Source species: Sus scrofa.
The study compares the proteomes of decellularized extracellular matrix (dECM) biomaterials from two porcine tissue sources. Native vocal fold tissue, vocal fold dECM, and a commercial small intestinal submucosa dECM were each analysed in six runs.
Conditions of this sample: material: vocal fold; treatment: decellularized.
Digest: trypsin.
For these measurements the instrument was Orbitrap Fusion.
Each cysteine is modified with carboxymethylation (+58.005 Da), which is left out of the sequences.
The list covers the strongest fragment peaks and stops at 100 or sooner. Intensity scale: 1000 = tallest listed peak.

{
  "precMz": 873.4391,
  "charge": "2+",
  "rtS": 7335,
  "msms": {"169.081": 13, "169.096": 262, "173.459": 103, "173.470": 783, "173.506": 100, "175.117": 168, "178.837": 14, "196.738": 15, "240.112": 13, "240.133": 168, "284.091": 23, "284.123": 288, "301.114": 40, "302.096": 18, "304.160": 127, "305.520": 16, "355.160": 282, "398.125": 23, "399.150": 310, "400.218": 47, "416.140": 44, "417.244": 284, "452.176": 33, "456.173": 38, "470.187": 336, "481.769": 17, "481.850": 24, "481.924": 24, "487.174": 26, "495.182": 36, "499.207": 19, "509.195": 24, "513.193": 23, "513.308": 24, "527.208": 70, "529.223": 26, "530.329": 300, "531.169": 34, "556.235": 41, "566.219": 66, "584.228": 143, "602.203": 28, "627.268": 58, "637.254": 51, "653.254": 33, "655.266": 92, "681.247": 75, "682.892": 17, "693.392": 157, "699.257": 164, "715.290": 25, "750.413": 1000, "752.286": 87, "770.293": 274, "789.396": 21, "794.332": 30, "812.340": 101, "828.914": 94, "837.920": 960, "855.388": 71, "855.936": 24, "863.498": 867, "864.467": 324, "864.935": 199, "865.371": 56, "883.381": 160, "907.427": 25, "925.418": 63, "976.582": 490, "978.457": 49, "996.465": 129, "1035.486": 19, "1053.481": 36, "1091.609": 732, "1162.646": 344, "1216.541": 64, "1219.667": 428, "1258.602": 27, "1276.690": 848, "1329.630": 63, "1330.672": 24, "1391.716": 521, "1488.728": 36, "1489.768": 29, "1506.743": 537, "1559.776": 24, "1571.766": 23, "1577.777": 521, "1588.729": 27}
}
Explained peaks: 169.096 b2 | 175.117 y1 | 240.133 b3 | 284.123 internal-PAD | 301.114 internal-DGGA | 302.096 internal-ADD | 304.160 y2 | 355.160 b4 | 399.150 internal-PADD | 400.218 y3-17 | 417.244 y3 | 452.176 b5-18 | 456.173 internal-PADDG | 470.187 b5 | 509.195 b6-18 | 513.193 internal-PADDGG | 513.308 y4-17 | 527.208 b6 | 530.329 y4 | 556.235 a7 | 566.219 b7-18 | 584.228 b7 | 627.268 a8 | 637.254 b8-18 | 655.266 b8 | 693.392 y5 | 750.413 y6 | 752.286 b9-18 | 770.293 b9 | 789.396 y15(2+) | 828.914 y16-18(2+) | 837.920 y16(2+) | 855.388 a10 | 863.498 y7 | 865.371 b10-18 | 883.381 b10 | 976.582 y8 | 978.457 b11-18 | 996.465 b11 | 1053.481 b12 | 1091.609 y9 | 1162.646 y10 | 1216.541 b13 | 1219.667 y11 | 1276.690 y12 | 1329.630 b14 | 1391.716 y13 | 1488.728 y14-18 | 1506.743 y14 | 1559.776 y15-18 | 1571.766 b16 | 1577.777 y15
Interpretation: APADDGGADILGYILER (confidence 99%)
Modified residues: none | Monoisotopic mass: 1744.8632 Da | Intensity explained: 82% | Bonds covered: 16 of 16 | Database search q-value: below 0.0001 | Precursor neutral mass: 1744.864 Da | Residues whose order the peaks leave open: none